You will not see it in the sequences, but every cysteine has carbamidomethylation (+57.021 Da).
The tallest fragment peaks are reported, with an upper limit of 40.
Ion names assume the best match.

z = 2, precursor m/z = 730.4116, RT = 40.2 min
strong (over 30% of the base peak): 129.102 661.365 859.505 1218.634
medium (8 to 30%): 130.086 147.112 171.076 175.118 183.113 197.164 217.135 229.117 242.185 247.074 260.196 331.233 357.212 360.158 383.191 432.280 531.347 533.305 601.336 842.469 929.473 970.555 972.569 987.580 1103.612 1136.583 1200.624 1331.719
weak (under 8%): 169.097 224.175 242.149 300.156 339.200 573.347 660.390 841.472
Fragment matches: 129.102 [y1-H2O] | 130.086 [y1-NH3] | 147.112 [y1] | 224.175 [b2-H2O] | 229.117 [internal ID] | 242.149 [internal LQ] | 242.185 [b2] | 247.074 [internal DM] | 260.196 [y2] | 300.156 [internal AEV] | 331.233 [y3] | 339.200 [b3-H2O] | 357.212 [b3] | 360.158 [internal IDM] | 432.280 [y4] | 531.347 [y5] | 601.336 [b5] | 660.390 [y6] | 841.472 [y8-H2O] | 929.473 [b8] | 972.569 [y9] | 1103.612 [y10] | 1200.624 [b11] | 1218.634 [y11] | 1331.719 [y12]
Assignment: KIDMLQAEVTALK, confident
Modifications: none; Calculated monoisotopic mass: 1458.8116 Da; Mass error: -2.0 ppm; Intensity explained: 66%; Bonds covered: 11 of 12; Protein's organism: Homo sapiens; Observed mass: 1458.809 Da

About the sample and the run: Sample origin: Homo sapiens. The method of fragmentation was HCD.